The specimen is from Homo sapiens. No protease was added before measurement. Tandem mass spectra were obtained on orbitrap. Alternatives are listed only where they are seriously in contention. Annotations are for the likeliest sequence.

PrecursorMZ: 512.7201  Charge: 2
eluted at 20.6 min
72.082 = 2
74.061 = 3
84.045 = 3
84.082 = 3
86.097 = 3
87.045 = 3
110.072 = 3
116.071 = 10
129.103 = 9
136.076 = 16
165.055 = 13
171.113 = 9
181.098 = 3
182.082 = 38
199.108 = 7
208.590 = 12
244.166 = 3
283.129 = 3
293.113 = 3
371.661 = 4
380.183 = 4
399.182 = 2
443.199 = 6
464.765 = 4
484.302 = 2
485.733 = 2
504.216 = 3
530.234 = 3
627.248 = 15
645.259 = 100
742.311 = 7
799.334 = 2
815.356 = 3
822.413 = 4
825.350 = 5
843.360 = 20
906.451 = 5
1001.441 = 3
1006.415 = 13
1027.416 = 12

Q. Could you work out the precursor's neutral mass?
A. Mass (neutral) 1023.426 Da, computed as (m/z − 1.00728) × 2.

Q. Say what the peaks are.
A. 74.061: immonium T, 136.076: immonium Y, 171.113: PT-CO internal, 181.098: PT-H2O internal, 182.082: y1, 199.108: PT internal, 283.129: y2, 371.661: b7^2, 380.183: y3, 443.199: b4, 530.234: b5, 627.248: b6-H2O, 645.259: b6, 742.311: b7, 825.350: b8-H2O, 843.360: b8

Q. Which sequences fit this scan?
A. GRNDSDPTY
Probability correct: 0.99

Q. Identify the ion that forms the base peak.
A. The peak at m/z 645.259 belongs to b6, i.e. the first 6 residues (GRNDSD), charge 1+.

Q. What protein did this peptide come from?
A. Lipoma-preferred partner (LPP, Q93052), residues 309 to 317.